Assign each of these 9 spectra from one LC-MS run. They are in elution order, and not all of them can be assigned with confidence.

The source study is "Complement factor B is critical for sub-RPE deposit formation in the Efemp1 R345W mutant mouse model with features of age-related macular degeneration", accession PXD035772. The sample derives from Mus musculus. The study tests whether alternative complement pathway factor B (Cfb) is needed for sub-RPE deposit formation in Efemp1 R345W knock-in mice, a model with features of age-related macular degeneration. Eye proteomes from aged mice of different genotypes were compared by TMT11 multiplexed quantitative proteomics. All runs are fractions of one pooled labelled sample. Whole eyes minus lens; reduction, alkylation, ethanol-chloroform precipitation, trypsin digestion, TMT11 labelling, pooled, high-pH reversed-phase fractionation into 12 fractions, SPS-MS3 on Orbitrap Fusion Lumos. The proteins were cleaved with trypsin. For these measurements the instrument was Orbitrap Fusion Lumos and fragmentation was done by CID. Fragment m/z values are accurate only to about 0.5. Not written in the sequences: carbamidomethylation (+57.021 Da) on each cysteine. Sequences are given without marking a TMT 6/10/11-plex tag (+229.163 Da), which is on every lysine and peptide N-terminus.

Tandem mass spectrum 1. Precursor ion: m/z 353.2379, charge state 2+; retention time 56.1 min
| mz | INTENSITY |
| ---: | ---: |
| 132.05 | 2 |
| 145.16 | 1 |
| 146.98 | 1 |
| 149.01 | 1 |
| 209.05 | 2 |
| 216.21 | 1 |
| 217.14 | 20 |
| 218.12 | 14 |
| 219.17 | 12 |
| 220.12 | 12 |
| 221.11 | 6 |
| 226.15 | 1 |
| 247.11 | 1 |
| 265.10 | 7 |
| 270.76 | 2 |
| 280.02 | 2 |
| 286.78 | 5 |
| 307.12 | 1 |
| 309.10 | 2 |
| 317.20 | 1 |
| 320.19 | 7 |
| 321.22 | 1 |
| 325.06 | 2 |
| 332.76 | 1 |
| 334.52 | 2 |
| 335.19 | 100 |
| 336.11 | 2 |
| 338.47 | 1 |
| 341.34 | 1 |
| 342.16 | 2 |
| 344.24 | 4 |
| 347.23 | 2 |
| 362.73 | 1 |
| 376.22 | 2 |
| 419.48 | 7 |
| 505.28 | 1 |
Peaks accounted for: none made
Proposed peptide: no peptide assigned

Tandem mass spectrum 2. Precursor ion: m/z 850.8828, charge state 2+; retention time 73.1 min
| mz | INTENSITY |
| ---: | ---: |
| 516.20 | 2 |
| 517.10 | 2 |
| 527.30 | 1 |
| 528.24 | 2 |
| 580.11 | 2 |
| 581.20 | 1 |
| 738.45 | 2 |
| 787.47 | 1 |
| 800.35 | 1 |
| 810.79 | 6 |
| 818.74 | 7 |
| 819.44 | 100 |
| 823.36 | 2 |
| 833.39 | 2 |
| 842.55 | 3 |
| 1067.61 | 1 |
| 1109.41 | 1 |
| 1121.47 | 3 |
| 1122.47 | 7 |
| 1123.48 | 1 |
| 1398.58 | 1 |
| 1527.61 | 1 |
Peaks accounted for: [(1121.47, "b8")]
Proposed peptide: CNNGFALDM[+15.9949]EER
Reliability: toss-up, 45%
Also possible: nothing close

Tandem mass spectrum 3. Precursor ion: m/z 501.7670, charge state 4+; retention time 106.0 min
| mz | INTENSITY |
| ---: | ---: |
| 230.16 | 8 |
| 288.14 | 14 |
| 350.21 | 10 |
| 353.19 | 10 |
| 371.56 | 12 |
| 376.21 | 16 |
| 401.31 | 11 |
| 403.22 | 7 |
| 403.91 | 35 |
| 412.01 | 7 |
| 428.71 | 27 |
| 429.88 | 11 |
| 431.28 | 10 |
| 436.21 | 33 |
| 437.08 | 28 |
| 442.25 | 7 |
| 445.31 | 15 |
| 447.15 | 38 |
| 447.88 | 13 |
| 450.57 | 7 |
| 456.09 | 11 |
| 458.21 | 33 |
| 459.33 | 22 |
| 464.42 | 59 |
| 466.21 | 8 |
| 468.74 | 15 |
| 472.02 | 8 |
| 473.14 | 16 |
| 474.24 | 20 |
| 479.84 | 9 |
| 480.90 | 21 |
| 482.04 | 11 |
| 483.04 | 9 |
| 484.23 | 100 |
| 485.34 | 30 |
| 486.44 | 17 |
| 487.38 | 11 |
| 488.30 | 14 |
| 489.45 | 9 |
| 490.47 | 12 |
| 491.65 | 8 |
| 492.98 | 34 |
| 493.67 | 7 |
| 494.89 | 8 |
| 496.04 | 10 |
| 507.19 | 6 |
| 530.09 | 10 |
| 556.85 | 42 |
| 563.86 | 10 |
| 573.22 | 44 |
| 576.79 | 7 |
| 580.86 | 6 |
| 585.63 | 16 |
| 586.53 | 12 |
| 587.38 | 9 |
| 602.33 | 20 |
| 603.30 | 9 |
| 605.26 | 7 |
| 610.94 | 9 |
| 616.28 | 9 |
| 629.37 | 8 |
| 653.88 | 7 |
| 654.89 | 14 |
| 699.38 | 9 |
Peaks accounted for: none made
Proposed peptide: none found

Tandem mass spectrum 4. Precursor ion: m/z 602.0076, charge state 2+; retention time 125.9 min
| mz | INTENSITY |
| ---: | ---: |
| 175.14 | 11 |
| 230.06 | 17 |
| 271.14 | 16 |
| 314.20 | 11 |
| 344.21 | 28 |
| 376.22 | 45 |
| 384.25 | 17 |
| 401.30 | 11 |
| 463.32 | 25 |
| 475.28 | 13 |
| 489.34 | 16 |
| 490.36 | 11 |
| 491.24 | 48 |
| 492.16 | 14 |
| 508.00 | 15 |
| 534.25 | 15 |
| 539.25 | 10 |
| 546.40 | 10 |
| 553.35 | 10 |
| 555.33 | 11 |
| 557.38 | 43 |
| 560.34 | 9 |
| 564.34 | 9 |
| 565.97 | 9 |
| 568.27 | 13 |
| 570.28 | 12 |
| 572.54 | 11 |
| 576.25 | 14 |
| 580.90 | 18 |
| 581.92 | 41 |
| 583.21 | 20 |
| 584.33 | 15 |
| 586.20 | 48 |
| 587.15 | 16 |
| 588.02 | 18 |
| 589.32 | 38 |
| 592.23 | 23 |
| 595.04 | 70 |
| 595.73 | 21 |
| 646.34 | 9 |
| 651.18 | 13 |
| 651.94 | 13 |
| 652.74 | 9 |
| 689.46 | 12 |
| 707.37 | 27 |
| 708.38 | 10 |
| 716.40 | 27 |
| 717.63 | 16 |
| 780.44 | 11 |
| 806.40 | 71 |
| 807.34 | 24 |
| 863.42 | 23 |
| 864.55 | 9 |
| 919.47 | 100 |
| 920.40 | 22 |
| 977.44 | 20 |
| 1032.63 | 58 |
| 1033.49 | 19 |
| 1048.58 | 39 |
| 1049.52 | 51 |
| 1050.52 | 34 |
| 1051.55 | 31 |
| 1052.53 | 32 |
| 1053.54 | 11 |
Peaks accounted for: none made
Proposed peptide: no peptide assigned

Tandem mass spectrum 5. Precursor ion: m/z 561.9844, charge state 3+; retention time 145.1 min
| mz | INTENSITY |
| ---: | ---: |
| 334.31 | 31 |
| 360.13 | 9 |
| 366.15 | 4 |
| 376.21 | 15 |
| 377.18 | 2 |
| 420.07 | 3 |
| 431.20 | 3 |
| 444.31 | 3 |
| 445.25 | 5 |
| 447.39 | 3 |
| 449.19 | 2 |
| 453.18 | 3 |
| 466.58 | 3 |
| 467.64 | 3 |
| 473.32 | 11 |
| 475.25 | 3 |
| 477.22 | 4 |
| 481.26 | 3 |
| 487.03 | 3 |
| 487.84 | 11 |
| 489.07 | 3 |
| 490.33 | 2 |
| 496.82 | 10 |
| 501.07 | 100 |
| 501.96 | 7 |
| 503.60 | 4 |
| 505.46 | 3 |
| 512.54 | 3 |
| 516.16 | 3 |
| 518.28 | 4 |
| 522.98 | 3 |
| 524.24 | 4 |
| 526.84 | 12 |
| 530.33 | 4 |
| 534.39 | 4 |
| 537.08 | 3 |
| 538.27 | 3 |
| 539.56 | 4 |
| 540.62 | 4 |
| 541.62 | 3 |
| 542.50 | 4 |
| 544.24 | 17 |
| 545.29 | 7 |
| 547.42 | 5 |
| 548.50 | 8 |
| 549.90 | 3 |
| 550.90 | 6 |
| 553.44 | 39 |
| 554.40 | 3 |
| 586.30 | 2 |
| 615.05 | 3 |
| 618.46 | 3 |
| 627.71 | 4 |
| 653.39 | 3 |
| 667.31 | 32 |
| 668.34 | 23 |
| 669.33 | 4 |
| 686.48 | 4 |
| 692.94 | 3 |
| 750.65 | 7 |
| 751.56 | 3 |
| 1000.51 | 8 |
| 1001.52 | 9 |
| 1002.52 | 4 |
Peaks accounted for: none made
Proposed peptide: unidentified

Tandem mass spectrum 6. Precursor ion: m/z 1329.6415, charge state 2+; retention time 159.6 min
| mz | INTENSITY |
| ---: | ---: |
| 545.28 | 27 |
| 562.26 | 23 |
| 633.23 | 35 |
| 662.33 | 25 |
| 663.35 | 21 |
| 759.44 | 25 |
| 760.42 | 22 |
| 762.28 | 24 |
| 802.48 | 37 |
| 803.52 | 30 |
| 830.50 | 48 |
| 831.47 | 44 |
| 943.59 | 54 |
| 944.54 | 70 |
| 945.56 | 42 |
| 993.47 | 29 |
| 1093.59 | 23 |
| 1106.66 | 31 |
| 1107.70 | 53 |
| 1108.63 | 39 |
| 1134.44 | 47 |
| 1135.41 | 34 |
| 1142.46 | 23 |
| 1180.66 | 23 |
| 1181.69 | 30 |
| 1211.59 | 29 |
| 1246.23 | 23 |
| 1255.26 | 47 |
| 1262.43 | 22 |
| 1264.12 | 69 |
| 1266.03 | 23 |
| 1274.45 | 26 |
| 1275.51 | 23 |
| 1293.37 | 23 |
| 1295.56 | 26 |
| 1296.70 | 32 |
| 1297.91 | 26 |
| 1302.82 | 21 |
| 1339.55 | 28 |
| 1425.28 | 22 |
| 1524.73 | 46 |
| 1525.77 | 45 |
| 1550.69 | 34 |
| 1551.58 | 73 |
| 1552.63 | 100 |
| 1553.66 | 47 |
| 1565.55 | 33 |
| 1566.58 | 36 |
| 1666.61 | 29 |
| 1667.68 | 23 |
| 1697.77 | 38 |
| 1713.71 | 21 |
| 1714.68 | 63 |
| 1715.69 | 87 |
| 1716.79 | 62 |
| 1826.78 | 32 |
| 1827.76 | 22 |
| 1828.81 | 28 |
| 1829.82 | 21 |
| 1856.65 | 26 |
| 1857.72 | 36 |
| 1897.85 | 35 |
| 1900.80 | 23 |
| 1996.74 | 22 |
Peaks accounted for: none made
Proposed peptide: no reliable match

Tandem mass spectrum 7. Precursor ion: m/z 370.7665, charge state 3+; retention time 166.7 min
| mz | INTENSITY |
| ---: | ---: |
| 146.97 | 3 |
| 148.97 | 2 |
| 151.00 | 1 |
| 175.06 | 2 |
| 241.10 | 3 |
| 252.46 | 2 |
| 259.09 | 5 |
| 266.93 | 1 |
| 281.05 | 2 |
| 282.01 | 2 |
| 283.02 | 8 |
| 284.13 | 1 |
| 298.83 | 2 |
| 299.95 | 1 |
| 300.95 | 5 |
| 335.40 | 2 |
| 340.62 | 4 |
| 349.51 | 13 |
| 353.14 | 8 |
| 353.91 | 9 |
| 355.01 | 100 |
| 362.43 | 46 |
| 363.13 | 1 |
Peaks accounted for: none made
Proposed peptide: not identified

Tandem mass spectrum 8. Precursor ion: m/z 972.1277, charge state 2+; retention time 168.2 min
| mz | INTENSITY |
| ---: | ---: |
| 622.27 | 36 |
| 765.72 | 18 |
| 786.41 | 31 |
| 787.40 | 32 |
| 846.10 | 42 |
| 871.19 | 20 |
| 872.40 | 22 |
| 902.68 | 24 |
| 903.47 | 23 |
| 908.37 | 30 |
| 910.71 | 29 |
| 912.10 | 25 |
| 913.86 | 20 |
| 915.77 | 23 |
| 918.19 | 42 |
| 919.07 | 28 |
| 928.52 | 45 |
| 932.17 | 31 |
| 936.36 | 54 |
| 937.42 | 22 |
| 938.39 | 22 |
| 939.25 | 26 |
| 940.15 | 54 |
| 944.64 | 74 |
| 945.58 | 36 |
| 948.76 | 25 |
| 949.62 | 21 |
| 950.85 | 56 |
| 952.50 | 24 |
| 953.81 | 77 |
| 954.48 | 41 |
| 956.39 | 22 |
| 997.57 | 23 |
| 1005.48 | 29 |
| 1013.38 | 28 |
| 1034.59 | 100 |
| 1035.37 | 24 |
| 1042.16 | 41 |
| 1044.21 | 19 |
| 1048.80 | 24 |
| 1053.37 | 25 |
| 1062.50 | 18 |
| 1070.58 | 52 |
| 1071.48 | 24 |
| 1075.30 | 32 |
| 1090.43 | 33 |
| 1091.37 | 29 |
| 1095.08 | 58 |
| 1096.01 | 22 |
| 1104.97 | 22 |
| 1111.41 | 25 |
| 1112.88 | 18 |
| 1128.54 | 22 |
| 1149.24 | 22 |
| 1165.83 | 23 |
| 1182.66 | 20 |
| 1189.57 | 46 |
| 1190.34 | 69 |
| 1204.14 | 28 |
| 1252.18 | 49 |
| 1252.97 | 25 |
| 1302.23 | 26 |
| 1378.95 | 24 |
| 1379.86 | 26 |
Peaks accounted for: none made
Proposed peptide: unidentified

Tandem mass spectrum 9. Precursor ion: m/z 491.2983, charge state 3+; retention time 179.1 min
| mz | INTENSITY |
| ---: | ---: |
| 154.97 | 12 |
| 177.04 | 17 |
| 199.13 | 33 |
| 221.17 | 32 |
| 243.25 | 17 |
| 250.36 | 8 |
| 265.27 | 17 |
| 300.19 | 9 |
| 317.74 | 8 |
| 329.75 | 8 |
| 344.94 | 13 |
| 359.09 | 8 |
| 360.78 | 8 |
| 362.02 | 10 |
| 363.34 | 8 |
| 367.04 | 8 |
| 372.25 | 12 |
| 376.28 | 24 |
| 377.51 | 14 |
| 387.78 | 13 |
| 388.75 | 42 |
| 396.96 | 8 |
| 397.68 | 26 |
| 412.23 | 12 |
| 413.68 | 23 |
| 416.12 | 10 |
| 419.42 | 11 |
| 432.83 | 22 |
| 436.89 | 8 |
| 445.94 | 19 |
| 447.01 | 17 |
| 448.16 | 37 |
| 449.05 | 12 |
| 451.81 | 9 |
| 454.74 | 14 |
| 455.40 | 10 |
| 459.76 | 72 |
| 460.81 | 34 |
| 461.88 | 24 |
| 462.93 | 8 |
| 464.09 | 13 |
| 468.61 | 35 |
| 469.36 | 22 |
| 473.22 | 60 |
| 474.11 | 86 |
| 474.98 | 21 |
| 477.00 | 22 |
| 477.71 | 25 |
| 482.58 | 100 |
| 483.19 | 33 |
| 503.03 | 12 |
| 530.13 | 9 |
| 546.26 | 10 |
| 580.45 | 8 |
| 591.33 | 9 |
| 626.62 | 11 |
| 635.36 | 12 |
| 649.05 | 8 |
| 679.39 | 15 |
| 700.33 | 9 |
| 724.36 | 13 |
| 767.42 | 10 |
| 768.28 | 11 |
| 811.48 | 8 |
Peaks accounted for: none made
Proposed peptide: no reliable match